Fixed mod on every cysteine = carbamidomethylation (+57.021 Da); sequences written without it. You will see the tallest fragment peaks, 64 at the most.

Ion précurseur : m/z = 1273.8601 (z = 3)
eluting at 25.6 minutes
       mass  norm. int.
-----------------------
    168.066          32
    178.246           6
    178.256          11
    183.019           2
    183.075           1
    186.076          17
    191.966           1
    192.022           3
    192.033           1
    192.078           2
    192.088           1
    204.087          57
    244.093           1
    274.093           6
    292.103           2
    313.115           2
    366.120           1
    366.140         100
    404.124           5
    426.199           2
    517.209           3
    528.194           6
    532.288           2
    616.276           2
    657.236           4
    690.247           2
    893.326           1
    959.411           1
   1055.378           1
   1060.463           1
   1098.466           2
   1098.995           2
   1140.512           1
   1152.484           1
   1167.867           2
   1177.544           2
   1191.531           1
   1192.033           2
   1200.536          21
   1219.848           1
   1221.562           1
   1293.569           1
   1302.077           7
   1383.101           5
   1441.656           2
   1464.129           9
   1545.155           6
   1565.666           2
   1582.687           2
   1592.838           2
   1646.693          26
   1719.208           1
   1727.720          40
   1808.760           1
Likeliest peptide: DQCIVDDITYNVNDTFHK with an N-glycan of about 1623 Da, composition not settled, probability 90%
Identified fragments: 168.07 [ox HexNAc-2H2O] | 186.08 [ox HexNAc-H2O] | 204.09 [ox HexNAc] | 244.09 [b2] | 366.14 [ox HexHexNAc] | 404.12 [b3] | 517.21 [b4] | 528.19 [ox Hex2HexNAc] | 532.29 [y4] | 616.28 [b5] | 959.41 [b8] | 1060.46 [b9] | 1099.00 [Y0++] | 1200.54 [Y1++] | 1221.56 [y10-NH3] | 1302.08 [Y2++] | 1383.10 [Y3++] | 1464.13 [Y4++] | 1545.16 [Y5++]

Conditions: This one is from Homo sapiens. Enzyme used for proteolysis: trypsin. The spectra come from Orbitrap Fusion Lumos, and fragmentation was by HCD.